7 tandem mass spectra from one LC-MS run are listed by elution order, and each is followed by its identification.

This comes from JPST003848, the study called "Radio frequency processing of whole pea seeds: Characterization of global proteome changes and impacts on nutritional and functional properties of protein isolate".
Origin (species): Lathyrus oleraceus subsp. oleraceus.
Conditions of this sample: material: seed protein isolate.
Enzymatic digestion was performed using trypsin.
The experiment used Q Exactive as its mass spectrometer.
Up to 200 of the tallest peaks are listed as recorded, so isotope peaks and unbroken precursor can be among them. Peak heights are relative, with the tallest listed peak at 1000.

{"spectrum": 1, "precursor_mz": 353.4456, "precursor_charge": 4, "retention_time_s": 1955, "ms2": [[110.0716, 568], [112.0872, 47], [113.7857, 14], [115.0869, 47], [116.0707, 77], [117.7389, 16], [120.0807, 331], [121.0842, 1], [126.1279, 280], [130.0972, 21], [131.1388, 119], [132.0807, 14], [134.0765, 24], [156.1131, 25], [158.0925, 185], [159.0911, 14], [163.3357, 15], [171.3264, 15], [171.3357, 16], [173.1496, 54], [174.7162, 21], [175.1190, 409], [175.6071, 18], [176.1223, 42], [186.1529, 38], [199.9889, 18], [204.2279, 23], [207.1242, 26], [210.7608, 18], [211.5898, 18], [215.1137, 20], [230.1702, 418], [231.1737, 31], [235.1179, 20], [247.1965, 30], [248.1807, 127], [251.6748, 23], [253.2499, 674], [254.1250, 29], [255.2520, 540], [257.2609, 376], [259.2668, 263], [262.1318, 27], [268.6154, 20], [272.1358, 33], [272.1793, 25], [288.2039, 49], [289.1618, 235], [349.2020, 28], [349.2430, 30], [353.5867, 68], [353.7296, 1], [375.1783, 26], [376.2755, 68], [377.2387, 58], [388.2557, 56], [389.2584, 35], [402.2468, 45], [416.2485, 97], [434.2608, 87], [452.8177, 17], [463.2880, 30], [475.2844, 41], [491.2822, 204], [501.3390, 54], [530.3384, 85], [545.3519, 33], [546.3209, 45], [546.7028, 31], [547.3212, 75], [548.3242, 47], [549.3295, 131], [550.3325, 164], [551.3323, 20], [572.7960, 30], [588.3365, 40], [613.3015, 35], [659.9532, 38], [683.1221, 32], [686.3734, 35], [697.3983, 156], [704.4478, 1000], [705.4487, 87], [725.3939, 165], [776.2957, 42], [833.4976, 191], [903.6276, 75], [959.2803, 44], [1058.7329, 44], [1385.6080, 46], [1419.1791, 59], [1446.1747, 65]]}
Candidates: {"[TMT6plex]-FGGPHHFLGGR": "99%"}
Mass error: +1.0 ppm
Share of listed intensity explained: 40%
Bond coverage: 8 of 10
Fragment assignments: 110.07 [immonium H], 112.09 [immonium R-NH3], 120.08 [immonium F], 121.08 [immonium F 13C], 126.13 [reporter ion], 131.14 [reporter ion], 158.09 [y1-NH3+], 175.12 [y1+], 176.12 [y1+ 13C], 215.11 [y2-NH3+], 230.17 [tag ion], 231.17 [tag ion 13C], 272.14 [y3-NH3+], 289.16 [y3+], 349.24 [a1+], 377.24 [b1+], 402.25 [y4+], 416.25 [b2-H2O+], 434.26 [b2+], 463.29 [a3+], 491.28 [b3+], 588.34 [b4+], 686.37 [y6+], 697.40 [a5+], 725.39 [b5+]

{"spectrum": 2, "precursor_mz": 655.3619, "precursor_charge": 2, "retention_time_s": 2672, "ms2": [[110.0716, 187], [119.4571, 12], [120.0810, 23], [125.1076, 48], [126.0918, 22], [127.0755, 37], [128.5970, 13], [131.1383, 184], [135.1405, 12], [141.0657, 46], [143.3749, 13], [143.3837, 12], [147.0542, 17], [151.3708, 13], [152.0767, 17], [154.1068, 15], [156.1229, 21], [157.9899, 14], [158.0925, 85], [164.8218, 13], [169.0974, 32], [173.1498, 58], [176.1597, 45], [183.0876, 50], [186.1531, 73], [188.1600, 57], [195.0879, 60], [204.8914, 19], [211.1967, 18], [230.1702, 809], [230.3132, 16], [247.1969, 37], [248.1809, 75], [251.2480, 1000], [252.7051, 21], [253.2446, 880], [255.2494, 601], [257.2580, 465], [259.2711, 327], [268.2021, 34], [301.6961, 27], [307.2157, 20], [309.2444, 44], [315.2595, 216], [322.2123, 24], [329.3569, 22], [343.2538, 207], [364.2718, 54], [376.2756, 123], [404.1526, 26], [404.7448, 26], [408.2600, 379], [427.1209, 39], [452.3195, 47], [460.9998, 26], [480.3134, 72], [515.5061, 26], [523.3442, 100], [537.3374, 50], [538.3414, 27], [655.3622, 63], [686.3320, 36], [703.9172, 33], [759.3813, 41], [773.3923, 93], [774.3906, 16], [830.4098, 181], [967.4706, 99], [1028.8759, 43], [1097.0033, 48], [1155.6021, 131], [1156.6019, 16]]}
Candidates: {"[+229.1629]-LHGC[+45.9877]TFK[+229.1629]": "90%"}
Fragment assignments: 110.07 [immonium H], 120.08 [immonium F], 131.14 [reporter ion], 230.17 [tag ion], 315.26 [a1+], 343.25 [b1+], 376.28 [y1+], 452.32 [a2+], 480.31 [b2+], 523.34 [y2+], 537.34 [b3+], 538.34 [b3+ 13C], 655.36 [prec++], 686.33 [b4+], 773.39 [y4+], 774.39 [y4+ 13C], 830.41 [y5+], 967.47 [y6+]

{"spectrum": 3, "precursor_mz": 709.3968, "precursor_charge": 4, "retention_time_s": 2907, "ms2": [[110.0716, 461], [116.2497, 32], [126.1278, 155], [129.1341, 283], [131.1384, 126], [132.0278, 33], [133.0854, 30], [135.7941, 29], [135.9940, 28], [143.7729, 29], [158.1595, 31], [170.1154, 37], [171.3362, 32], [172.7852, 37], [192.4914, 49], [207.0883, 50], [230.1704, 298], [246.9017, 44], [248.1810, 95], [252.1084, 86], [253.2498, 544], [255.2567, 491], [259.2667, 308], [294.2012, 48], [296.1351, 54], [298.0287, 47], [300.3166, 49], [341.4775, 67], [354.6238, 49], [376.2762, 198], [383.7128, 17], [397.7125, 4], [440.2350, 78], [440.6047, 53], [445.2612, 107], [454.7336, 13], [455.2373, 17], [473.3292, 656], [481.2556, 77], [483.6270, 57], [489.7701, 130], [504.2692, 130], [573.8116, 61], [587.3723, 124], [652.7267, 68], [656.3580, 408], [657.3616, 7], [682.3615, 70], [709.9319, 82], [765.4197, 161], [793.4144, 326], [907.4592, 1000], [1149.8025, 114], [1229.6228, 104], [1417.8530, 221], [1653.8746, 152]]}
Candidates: {"[TMT6plex]-QSPGGHNVIWGLHSALNIHNPK[TMT6plex]": "90%"}
Mass error: +2.7 ppm
Share of listed intensity explained: 55%
Bond coverage: 7 of 21
Fragment assignments: 110.07 [immonium H], 126.13 [reporter ion], 129.13 [reporter ion], 131.14 [reporter ion], 230.17 [tag ion], 252.11 [HN internal], 296.14 [HSA internal], 376.28 [y1+], 445.26 [b2+], 473.33 [y2+], 587.37 [y3+], 656.36 [b5+], 657.36 [b5+ 13C], 765.42 [a6+], 793.41 [b6+], 907.46 [b7+]

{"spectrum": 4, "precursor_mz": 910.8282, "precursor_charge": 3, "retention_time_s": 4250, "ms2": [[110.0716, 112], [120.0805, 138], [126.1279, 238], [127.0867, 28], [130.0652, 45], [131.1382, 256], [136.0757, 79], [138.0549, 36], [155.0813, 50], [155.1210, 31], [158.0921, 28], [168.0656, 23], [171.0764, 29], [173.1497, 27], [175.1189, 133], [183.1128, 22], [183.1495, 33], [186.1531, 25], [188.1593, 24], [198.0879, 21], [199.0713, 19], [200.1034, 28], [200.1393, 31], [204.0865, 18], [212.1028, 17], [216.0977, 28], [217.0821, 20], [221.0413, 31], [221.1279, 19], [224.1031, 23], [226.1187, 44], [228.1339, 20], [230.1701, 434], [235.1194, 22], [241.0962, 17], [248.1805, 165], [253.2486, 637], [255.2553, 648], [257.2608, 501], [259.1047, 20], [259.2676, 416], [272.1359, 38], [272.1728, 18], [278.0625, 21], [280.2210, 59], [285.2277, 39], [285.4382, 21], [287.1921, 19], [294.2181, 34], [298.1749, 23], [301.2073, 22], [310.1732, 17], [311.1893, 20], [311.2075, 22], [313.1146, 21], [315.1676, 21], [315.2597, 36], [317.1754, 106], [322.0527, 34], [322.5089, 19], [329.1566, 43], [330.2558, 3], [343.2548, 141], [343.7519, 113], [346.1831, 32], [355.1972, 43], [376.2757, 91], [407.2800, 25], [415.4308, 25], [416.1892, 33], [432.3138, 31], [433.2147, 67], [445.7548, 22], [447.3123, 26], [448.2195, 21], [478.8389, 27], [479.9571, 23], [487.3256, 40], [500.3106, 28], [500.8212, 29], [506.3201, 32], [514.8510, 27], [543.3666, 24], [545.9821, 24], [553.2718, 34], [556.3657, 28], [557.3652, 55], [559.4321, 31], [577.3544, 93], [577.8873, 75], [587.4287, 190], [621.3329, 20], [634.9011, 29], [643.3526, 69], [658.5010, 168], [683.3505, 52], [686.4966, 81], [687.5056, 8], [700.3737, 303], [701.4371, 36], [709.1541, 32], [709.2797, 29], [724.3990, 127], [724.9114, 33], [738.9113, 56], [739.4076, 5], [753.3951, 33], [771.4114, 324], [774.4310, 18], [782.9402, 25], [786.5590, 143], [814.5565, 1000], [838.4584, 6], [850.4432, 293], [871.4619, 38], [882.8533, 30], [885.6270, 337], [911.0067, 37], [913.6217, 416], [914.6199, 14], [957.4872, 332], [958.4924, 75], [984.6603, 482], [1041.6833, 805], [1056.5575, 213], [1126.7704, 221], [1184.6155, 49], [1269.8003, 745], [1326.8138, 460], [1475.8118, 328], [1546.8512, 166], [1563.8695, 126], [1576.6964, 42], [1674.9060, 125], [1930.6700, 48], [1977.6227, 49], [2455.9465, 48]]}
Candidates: {"[+229.1629]-K[+229.1629]VQVAGIDGC[+45.9877]AQVWAGPLSGNR": "90%"}
Fragment assignments: 126.13 [reporter ion], 127.09 [GP-CO internal], 131.14 [reporter ion], 155.08 [GP internal], 158.09 [y1-NH3+], 175.12 [y1+], 200.10 [AQ internal], 200.14 [VQ-CO internal], 221.04 [C[+45.9877]A internal], 226.12 [AGP internal], 228.13 [VQ internal], 230.17 [tag ion], 259.10 [SGN internal], 272.14 [y2-NH3+], 278.06 [GC[+45.9877]A internal], 294.22 [b1++], 298.17 [PLS internal], 322.05 [DGC[+45.9877] internal], 329.16 [y3-NH3+], 343.75 [b2++], 346.18 [y3+], 355.20 [GPLS internal], 416.19 [y4-NH3+], 433.21 [y4+], 559.43 [a1+], 577.89 [b7++], 587.43 [b1+], 643.35 [y6+], 658.50 [a2+], 683.35 [y7-NH3+], 686.50 [b2+], 687.51 [b2+ 13C], 700.37 [y7+], 753.40 [y8-H2O+], 771.41 [y8+], 786.56 [a3+], 814.56 [b3+], 885.63 [a4+], 913.62 [b4+], 914.62 [b4+ 13C], 957.49 [y9+], 958.49 [y9+ 13C], 984.66 [b5+], 1041.68 [b6+], 1056.56 [y10+], 1184.62 [y11+], 1269.80 [b8+], 1326.81 [b9+], 1475.81 [b10+], 1546.85 [b11+], 1576.70 [y15+], 1674.91 [b12+]

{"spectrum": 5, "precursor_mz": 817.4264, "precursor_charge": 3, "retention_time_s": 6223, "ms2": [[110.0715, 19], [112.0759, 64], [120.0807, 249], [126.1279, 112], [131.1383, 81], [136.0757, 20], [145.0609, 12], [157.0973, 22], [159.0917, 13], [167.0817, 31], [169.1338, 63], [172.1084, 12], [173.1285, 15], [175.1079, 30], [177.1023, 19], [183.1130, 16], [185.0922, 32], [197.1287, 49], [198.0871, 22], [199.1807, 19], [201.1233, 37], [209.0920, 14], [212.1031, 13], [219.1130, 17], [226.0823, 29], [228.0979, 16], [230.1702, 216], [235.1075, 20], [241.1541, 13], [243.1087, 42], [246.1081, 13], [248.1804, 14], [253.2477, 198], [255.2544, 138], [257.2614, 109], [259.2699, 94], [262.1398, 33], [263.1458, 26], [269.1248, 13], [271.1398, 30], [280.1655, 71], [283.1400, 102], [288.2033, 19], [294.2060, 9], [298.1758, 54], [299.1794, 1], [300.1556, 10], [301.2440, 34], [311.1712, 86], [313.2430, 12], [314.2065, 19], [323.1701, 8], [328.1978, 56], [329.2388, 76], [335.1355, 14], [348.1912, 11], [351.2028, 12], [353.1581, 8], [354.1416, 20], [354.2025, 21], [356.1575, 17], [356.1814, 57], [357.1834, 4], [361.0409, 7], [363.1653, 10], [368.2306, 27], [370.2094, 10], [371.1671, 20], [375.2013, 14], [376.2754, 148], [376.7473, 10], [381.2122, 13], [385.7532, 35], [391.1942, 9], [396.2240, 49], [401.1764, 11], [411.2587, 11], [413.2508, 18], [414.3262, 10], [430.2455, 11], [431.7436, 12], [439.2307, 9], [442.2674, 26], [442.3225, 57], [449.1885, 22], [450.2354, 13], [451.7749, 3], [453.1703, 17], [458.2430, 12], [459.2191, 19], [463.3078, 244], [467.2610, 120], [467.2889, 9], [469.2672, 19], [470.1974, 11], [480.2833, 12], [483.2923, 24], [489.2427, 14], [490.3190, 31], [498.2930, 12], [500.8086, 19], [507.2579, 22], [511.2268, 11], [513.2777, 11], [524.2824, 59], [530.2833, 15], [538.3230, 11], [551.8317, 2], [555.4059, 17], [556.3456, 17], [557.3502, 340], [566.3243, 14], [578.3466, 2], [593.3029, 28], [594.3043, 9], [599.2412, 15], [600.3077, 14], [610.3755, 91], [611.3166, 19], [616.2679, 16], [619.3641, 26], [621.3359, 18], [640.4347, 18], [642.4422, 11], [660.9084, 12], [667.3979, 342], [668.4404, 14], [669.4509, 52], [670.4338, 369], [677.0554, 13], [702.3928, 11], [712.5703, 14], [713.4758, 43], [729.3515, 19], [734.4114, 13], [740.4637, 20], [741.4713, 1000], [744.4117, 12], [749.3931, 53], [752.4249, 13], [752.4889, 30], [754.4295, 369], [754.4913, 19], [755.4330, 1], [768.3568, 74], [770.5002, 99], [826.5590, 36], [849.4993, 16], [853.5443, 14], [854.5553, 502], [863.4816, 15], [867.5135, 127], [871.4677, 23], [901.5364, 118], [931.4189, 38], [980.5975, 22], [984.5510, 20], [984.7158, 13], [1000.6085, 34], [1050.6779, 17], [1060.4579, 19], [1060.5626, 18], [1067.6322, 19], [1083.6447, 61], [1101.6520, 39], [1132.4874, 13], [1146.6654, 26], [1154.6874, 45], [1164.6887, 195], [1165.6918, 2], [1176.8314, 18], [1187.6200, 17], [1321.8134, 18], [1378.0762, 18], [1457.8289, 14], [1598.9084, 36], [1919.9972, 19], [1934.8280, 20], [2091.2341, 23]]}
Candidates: {"[+229.1629]-IVLNTMVTAFAEYC[+45.9877]ENK[+229.1629]": "90%"}
Fragment assignments: 120.08 [immonium F], 126.13 [reporter ion], 131.14 [reporter ion], 136.08 [immonium Y], 230.17 [tag ion], 376.28 [y1+], 414.33 [a2+], 442.32 [b2+], 490.32 [y2+], 555.41 [b3+], 619.36 [y3+], 669.45 [b4+], 752.49 [b5-H2O+], 768.36 [y4+], 770.50 [b5+], 901.54 [b6+], 931.42 [y5+], 1000.61 [b7+], 1060.46 [y6+], 1083.64 [b8-H2O+], 1101.65 [b8+], 1154.69 [b9-H2O+]

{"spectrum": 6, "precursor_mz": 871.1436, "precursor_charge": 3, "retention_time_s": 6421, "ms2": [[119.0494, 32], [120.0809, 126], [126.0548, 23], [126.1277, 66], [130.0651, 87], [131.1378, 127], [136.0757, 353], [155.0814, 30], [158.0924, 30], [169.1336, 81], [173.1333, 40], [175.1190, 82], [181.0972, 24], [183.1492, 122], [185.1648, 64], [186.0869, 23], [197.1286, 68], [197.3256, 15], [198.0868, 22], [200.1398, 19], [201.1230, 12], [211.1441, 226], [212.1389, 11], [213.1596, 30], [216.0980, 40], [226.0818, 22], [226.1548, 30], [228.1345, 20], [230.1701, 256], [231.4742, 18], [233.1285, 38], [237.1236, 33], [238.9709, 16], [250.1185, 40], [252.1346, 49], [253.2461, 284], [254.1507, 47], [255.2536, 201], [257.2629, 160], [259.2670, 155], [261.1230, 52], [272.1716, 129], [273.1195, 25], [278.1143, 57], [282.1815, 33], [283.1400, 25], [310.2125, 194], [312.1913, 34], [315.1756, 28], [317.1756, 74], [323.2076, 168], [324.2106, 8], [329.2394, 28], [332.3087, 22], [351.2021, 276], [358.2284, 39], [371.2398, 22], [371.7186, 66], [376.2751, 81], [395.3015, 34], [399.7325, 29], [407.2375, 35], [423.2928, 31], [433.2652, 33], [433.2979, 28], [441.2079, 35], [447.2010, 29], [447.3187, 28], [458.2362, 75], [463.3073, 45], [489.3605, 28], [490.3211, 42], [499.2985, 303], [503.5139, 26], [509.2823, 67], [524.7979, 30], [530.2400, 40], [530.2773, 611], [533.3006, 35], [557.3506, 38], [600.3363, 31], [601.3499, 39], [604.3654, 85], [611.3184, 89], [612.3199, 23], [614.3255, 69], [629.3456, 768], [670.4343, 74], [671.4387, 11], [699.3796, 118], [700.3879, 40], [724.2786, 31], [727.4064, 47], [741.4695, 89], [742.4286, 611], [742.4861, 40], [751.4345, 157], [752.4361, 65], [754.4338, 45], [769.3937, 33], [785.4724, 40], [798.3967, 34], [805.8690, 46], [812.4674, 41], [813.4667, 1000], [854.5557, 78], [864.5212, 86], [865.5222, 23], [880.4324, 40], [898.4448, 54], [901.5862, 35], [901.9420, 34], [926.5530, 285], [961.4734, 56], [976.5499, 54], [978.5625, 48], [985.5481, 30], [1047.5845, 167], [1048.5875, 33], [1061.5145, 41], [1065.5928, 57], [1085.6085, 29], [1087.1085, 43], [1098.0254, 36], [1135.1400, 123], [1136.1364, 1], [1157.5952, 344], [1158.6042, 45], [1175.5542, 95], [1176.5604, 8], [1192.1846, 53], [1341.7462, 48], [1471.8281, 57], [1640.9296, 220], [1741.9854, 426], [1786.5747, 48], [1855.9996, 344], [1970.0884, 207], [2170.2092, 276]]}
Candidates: {"[TMT6plex]-FINFINSYIIPVFDQLPGER": "99%"}
Mass error: +1.6 ppm
Share of listed intensity explained: 20%
Bond coverage: 13 of 19
Fragment assignments: 120.08 [immonium F], 126.13 [reporter ion], 131.14 [reporter ion], 136.08 [immonium Y], 158.09 [y1-NH3+], 175.12 [y1+], 181.10 [y3++], 230.17 [tag ion], 441.21 [y4-NH3+], 458.24 [y4+], 490.32 [b2+], 604.37 [b3+], 699.38 [y6+], 700.39 [y6+ 13C], 751.43 [b4+], 752.44 [b4+ 13C], 864.52 [b5+], 865.52 [b5+ 13C], 961.47 [y8+], 978.56 [b6+], 1047.58 [b7-H2O+], 1048.59 [b7-H2O+ 13C], 1065.59 [b7+], 1157.60 [y10+], 1158.60 [y10+ 13C], 1341.75 [b9+]

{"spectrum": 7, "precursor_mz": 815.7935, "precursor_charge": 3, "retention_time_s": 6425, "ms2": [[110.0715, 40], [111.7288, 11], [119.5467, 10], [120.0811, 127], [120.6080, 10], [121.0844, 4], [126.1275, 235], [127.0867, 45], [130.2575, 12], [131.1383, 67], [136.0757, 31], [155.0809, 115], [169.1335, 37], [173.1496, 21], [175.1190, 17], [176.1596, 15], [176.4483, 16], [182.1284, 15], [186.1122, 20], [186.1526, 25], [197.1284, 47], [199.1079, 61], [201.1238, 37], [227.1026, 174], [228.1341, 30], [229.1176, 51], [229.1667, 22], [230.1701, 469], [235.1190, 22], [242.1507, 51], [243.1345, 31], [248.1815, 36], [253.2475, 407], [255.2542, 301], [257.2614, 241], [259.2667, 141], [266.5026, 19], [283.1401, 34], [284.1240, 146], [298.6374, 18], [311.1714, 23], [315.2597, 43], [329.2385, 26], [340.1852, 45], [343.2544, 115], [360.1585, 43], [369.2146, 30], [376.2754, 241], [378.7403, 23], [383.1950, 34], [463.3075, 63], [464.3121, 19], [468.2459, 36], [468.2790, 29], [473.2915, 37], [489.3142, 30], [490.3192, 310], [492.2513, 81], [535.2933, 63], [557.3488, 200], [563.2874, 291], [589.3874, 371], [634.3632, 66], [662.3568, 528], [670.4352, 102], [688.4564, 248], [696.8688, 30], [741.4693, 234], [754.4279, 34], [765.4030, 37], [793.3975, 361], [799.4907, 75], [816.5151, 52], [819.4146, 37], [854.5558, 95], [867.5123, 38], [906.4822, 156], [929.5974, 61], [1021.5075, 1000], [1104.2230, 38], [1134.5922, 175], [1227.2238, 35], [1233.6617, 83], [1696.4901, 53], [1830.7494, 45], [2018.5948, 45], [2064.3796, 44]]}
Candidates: {"[+229.1629]-LC[+45.9877]AVMLDIVGPELQVVNK[+229.1629]": "90%"}
Fragment assignments: 126.13 [reporter ion], 127.09 [GP-CO internal], 131.14 [reporter ion], 155.08 [GP internal], 199.11 [PE-CO internal], 201.12 [LD-CO internal], 227.10 [PE internal], 228.13 [QV internal], 229.12 [LD internal], 230.17 [tag ion], 242.15 [LQ internal], 243.13 [EL internal], 284.12 [GPE internal], 315.26 [a1+], 340.19 [PEL internal], 343.25 [b1+], 360.16 [MLD internal], 376.28 [y1+], 383.20 [VGPE internal], 468.25 [PELQ internal], 473.29 [y2-NH3+], 490.32 [y2+], 492.25 [b2+], 535.29 [a3+], 563.29 [b3+], 589.39 [y3+], 634.36 [a4+], 662.36 [b4+], 688.46 [y4+], 765.40 [a5+], 793.40 [b5+], 799.49 [y5-NH3+], 906.48 [b6+], 929.60 [y6+], 1021.51 [b7+], 1134.59 [b8+], 1233.66 [b9+]